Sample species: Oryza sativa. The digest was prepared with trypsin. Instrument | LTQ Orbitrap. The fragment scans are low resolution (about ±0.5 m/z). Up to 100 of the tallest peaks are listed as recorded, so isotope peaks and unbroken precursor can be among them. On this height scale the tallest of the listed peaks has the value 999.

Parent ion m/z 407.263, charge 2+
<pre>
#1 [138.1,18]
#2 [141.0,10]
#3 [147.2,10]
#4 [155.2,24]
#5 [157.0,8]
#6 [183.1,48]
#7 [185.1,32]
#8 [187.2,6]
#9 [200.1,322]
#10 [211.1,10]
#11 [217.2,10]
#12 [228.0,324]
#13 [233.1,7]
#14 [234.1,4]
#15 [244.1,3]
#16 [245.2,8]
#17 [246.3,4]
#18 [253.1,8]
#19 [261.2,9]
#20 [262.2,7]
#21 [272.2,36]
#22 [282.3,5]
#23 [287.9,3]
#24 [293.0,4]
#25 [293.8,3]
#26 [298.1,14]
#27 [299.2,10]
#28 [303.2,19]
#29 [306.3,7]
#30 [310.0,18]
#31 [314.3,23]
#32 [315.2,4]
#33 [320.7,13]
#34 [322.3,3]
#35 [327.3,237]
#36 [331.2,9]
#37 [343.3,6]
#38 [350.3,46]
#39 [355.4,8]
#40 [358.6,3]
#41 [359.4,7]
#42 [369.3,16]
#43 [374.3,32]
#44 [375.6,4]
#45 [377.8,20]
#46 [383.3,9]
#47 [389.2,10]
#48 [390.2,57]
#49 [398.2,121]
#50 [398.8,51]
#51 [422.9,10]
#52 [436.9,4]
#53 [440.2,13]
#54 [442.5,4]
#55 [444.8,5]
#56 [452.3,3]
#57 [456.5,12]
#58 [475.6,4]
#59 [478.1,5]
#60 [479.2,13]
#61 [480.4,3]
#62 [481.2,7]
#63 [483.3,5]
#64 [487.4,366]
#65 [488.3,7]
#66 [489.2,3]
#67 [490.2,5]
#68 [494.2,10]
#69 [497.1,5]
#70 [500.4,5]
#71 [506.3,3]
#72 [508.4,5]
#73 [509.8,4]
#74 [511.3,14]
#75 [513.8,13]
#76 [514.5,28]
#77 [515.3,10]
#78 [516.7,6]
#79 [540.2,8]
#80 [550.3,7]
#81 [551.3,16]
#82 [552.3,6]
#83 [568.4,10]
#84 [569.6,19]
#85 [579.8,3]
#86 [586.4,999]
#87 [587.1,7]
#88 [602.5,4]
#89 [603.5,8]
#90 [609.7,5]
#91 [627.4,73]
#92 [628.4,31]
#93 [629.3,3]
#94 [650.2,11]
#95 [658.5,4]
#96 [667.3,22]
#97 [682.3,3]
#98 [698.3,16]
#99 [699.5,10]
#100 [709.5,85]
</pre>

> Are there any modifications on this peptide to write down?
The answer is no.

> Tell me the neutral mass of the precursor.
With 1.00728 as the proton mass, (m/z − 1.00728) × 2 = 812.511 Da.

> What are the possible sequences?
NLVLAGVK
ID confidence: near certain

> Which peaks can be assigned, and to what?
374.3 (y4); 487.4 (y5); 586.4 (y6); 350.3 (y7++); 228.0 (b2); 327.3 (b3); 667.3 (b7); 200.1 (a2); 398.2 (precursor-H2O++); 488.3 (y5 13C)

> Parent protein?
E1 ubiquitin-activating enzyme (OsJ_34931, B9GBE8), residues 82 to 89 (not unique: other genes encoding it, 3).

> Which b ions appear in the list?
b2, b3 and b7.

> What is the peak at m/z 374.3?
The identity of the m/z 374.3 peak is y4: the last 4 residues (AGVK), charge 1+.